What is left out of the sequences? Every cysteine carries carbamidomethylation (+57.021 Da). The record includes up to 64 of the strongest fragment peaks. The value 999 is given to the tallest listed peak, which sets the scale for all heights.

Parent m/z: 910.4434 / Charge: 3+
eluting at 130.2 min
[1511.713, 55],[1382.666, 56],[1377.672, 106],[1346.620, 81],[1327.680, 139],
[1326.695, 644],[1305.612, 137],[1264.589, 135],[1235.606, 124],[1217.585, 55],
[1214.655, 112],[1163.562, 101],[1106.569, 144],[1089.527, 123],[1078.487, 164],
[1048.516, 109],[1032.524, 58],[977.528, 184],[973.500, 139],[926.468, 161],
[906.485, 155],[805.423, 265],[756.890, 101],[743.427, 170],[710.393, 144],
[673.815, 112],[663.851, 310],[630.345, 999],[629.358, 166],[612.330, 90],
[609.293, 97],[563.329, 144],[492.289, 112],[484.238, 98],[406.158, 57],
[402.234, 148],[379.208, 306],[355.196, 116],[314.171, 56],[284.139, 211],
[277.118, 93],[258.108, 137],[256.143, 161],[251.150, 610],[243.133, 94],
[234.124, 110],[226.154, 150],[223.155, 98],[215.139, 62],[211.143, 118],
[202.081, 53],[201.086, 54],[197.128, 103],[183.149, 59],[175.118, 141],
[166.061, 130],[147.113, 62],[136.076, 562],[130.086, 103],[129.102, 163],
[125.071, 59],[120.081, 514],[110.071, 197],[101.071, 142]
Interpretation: LHQLAFDTYQEFEEAYIPKEQ[+0.9840]K with an M+1 precursor
Confidence in the match: 0.90
Chemical formula: C126H182N28O40
Intensity explained: 62%
From protein: Somatotropin (GH1, P01241)
Taxon: Homo sapiens
Neutral mass: 2728.308 Da (M+1 peak)
Stretches of unproven order: L1-H2, D7-T8, P18-Q21
Ions assigned:
imm Q	101.071
imm H	110.071
imm F	120.081
y1-H2O	129.102
y1-NH3	130.086
imm Y	136.076
y1	147.113
IP-CO internal	183.149
EA internal	201.086
IP internal	211.143
a2	223.155
PK internal	226.154
b2	251.150
QE internal	258.108
EF internal	277.118
PKE internal	355.196
b3	379.208
EFE internal	406.158
PKEQ[+0.9840] internal	484.238
b4	492.289
b5	563.329
b10++	609.293
y5-H2O	612.330
y5	630.345
b11++	673.815
b6	710.393
y6	743.427
y7	906.485
b8	926.468
y8	977.528
b9	1089.527
y9	1106.569
b10	1217.585
y10	1235.606
b11	1346.620
y11	1382.666
y12	1511.713

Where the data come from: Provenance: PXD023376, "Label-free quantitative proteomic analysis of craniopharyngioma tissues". The sample comes from Homo sapiens. Recorded for this sample: material: tumor tissue; clinical group: adamantinomatous craniopharyngioma. Protease for the digest: trypsin. MS2 spectra: HCD, acquired on Q Exactive Plus.